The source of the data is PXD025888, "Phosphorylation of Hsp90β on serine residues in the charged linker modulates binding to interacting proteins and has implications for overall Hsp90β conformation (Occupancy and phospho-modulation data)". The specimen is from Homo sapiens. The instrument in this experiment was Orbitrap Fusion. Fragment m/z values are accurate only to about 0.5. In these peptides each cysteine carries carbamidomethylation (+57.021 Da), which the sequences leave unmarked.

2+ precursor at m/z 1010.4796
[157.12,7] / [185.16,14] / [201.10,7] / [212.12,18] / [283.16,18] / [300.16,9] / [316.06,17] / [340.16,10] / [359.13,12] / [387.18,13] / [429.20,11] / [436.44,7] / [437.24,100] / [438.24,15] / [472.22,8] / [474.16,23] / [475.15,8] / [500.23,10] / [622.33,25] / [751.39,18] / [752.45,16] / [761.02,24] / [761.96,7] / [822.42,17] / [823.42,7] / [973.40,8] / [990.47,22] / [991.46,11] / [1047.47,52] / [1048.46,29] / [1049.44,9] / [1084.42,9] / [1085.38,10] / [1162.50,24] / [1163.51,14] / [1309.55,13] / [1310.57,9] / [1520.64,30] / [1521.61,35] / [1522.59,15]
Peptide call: LAEDAPNFDGPAAEGQPGQK(+8)
Match confidence: 99%
Modified residues: a heavy SILAC label on K20 | Elemental formula: C80[13C]6H130N22[15N]2O32 | Calculated monoisotopic mass: 2018.9425 Da | Protein: Eukaryotic translation initiation factor 4 gamma 2 (EIF4G2, P78344) | Protein positions: 139-158 | Species: Homo sapiens | Observed mass: 2018.945 Da | Order taken from the database: L1-A2, E3-D4, P6-N7, P11-A12, G15-Q16, Q19-K20
Peak assignments:
157.12 → a2
185.16 → b2
283.16 → y2
340.16 → y3
429.20 → b4
437.24 → y4
438.24 → y4+i
472.22 → a5
500.23 → b5
622.33 → y6
751.39 → y7
761.02 → y15^2
822.42 → y8
823.42 → y8+i
973.40 → b9
990.47 → y10
991.46 → y10+i
1047.47 → y11
1048.46 → y11+i
1162.50 → y12
1163.51 → y12+i
1309.55 → y13
1310.57 → y13+i
1520.64 → y15
1521.61 → y15+i